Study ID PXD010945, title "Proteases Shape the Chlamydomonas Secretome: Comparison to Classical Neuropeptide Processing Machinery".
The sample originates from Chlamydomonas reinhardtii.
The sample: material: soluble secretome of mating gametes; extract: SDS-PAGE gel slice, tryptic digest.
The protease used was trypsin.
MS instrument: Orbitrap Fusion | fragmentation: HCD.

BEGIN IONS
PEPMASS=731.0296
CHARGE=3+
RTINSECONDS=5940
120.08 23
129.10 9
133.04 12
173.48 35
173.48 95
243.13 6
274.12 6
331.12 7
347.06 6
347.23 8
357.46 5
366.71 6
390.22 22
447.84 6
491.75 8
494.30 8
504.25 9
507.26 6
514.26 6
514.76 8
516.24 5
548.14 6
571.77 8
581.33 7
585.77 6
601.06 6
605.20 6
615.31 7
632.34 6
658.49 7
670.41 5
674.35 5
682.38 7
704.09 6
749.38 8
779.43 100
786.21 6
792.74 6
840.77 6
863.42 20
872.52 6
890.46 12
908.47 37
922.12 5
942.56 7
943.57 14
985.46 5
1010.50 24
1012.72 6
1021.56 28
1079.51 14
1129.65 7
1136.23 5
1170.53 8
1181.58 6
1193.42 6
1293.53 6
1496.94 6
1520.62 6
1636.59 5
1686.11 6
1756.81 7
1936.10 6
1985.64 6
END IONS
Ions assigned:
347.23: y3 +TVK
494.30: y4 +F
581.33: y5 +S
682.38: y6 +T
779.43: y7 +P
390.22: y7^2
908.47: y8 +E
1021.56: y9 +I
1181.58: y10 +C[+57.0215]
507.26: b5
749.38: b7 +LE
863.42: b8 +N
1010.50: b9 +F
1170.53: b10 +C[+57.0215]
585.77: b10^2
129.10: y1-H2O
890.46: y8-H2O
243.13: int(LE)
274.12: int(C[+57.0215]I)
504.25: int(LENF)
120.08: immonium F
133.04: immonium C(cam)
Candidates, best first:
#1 AGSYKLENFC[+57.0215]IEPTSFTVK	99%
PTMs: carbamidomethylation on C10 | Formula: C99H151N23O31S | Calculated monoisotopic mass: 2190.0667 Da | Precursor mass error: +0.1 ppm | Explained intensity: 49% | Cleavages seen: 11 of 18 | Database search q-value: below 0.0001 | Stretches of unproven order: A1-K5, L6-E7, T17-K19